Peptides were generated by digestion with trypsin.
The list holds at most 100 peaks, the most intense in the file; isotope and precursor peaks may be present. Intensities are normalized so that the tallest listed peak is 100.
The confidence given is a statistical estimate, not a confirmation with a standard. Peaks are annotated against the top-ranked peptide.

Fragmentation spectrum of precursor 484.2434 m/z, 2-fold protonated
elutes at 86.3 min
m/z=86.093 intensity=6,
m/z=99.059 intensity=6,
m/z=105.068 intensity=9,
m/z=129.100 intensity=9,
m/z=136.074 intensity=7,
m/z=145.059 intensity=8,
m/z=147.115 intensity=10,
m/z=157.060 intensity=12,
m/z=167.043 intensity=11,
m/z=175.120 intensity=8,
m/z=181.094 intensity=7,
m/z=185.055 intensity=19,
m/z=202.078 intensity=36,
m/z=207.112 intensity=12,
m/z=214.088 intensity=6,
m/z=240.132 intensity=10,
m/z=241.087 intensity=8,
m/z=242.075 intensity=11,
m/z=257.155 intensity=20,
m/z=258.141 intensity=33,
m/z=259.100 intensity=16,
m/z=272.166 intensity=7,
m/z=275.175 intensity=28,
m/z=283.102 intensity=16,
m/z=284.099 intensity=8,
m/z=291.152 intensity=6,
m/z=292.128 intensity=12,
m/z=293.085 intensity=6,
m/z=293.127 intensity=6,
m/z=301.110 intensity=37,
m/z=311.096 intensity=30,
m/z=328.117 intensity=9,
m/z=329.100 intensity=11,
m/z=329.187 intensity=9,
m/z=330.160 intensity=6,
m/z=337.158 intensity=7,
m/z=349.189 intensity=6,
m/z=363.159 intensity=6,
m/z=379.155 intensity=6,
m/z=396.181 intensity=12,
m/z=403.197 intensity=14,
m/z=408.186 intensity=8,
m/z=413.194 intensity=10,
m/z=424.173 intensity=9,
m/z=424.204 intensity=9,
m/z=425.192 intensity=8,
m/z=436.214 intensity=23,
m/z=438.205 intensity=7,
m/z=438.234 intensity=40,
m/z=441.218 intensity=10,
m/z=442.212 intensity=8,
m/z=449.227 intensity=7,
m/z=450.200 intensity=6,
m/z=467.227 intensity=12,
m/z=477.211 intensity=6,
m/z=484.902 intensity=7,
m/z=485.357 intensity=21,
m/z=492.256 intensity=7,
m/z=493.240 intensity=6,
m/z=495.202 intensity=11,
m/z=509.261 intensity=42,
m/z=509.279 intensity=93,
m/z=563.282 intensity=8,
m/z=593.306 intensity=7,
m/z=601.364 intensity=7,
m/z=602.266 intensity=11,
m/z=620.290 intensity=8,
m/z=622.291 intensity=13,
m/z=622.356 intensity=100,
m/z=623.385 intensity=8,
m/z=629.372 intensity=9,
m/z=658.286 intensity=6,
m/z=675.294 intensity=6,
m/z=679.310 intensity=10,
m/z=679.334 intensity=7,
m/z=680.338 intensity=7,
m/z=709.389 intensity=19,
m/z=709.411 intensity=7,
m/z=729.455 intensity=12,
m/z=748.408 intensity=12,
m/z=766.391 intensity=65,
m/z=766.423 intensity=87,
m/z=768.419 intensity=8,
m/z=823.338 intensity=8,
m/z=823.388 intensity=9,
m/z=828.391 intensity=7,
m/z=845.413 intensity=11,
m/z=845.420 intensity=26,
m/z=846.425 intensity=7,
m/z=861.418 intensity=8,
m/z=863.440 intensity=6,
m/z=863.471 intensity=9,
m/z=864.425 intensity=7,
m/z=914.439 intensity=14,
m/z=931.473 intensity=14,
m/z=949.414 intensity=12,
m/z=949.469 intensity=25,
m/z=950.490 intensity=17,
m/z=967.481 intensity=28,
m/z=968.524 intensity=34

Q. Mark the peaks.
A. 622.356 [y5] | 509.279 [y4] | 766.423 [y7] | 438.234 [y3] | 258.141 [y2-NH3] | 275.175 [y2] | 185.055 [b2-NH3] | 709.389 [y6] | 259.100 [b3] | 748.408 [y7-H2O] | 242.075 [b3-NH3] | 441.218 [b5-H2O] | 147.115 [y1] | 329.187 [internal GSIA] | 492.256 [y4-NH3] | 136.074 [imm(Y)] | 863.440 [y8-NH3]

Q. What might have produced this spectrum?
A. SNGSIAYQK (confident, 99%)

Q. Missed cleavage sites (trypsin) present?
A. None.

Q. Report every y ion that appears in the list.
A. y1, y2, y3, y4, y5, y6 and y7.

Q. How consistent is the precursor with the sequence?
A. Theoretical m/z = 484.2458, thus error = -5.0 ppm.

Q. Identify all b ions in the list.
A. b3.